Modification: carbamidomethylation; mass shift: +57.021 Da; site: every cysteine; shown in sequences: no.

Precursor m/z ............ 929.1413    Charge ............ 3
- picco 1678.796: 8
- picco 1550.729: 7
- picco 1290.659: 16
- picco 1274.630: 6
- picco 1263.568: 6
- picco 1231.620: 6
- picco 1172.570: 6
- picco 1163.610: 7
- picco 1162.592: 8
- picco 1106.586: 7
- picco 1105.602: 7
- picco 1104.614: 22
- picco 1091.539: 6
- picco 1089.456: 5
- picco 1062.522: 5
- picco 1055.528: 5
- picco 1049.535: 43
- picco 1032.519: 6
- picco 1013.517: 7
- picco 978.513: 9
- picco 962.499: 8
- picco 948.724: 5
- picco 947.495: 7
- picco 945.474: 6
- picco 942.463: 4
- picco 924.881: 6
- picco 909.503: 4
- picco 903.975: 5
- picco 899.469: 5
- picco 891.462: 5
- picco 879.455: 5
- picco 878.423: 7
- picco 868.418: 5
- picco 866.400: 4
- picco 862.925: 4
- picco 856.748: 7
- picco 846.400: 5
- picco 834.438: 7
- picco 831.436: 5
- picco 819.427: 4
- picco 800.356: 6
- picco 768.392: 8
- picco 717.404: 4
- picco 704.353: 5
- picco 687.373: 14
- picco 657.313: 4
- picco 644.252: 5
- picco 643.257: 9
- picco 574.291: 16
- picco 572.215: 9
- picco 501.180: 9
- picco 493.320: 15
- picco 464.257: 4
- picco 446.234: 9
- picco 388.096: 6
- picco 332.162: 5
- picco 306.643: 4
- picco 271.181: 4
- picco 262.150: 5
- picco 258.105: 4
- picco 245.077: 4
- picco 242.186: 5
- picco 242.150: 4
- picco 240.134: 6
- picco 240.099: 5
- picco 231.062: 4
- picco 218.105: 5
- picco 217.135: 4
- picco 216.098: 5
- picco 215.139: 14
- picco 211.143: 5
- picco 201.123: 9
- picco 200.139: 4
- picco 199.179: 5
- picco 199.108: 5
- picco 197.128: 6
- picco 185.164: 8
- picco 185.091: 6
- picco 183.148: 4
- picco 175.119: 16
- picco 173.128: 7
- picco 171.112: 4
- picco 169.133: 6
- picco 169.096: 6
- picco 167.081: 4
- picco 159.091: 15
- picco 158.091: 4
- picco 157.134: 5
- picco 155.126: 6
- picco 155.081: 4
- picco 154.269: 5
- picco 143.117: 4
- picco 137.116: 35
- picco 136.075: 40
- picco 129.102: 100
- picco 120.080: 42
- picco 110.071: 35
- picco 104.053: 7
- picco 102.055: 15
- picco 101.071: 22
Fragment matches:
101.071 → immonium Q
102.055 → immonium E
104.053 → immonium M
120.080 → immonium F
158.091 → y1-NH3
175.119 → y1
242.186 → b2
446.234 → y4
574.291 → y5
687.373 → y6
831.436 → b8
834.438 → y7
903.975 → y15 2+
945.474 → y8-NH3
962.499 → y8
978.513 → b9
1032.519 → y9-NH3
1049.535 → y9
1106.586 → b10
1172.570 → y20 2+
1290.659 → y11
1678.796 → y14
Best hit: KIQASTMAFKQMEQISQFLQAAER isolated at M+1
Match confidence: 90%
Mods: none
Calculated mass: 2783.4099 Da
Matched intensity: 29%
Bond coverage: 13 of 23
Protein match: Transgelin-2 (TAGLN2, P37802)
Protein positions: 79-102
Measured neutral mass: 2784.402 Da (M+1 peak)
Residues whose order the peaks leave open: K1-I2, Q3-A4, S5-A8, Q11-E13, Q14-I15, A21-E23

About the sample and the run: Species of origin: Homo sapiens. Experimental condition: material: cell lysate; method: SILAC, Q Exactive; silac pair: MCF-10A vs MCF-7. The digesting enzyme was trypsin. Fragmentation technique: HCD.